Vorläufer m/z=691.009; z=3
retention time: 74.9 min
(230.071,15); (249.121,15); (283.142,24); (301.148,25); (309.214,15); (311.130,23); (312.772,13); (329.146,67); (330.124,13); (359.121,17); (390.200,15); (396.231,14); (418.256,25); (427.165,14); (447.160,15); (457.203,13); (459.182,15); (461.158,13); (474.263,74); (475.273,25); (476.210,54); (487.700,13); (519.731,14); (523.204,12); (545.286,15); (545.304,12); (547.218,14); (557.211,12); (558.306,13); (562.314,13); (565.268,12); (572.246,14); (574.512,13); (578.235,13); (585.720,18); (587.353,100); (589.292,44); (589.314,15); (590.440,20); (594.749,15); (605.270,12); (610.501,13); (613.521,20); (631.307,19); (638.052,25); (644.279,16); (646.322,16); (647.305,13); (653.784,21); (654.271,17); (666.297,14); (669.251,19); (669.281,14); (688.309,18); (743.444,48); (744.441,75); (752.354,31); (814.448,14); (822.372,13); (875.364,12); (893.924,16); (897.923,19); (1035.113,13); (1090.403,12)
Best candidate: [+57.0215]-DGVFLYFEDNAGVIVNNK (40%)
Peaks accounted for:
(230.071,15) b2; (249.121,15) unknown; (283.142,24) unknown; (301.148,25) a3; (309.214,15) unknown; (311.130,23) b3-H2O; (312.772,13) unknown; (329.146,67) b3; (330.124,13) unknown; (359.121,17) unknown; (390.200,15) unknown; (396.231,14) unknown; (418.256,25) unknown; (427.165,14) unknown; (447.160,15) unknown; (457.203,13) unknown; (459.182,15) unknown; (461.158,13) unknown; (474.263,74) y4; (475.273,25) unknown; (476.210,54) b4; (487.700,13) unknown; (519.731,14) unknown; (523.204,12) unknown; (545.286,15) unknown; (545.304,12) unknown; (547.218,14) unknown; (557.211,12) unknown; (558.306,13) unknown; (562.314,13) unknown; (565.268,12) unknown; (572.246,14) unknown; (574.512,13) unknown; (578.235,13) unknown; (585.720,18) unknown; (587.353,100) y5; (589.292,44) b5; (589.314,15) unknown; (590.440,20) unknown; (594.749,15) unknown; (605.270,12) unknown; (610.501,13) unknown; (613.521,20) unknown; (631.307,19) unknown; (638.052,25) unknown; (644.279,16) unknown; (646.322,16) unknown; (647.305,13) unknown; (653.784,21) unknown; (654.271,17) unknown; (666.297,14) unknown; (669.251,19) unknown; (669.281,14) unknown; (688.309,18) unknown; (743.444,48) y7; (744.441,75) unknown; (752.354,31) b6; (814.448,14) unknown; (822.372,13) unknown; (875.364,12) unknown; (893.924,16) unknown; (897.923,19) unknown; (1035.113,13) unknown; (1090.403,12) unknown

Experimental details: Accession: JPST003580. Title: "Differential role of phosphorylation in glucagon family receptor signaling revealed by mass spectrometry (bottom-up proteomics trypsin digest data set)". The biological source of the sample is Homo sapiens. Protein cleavage by trypsin.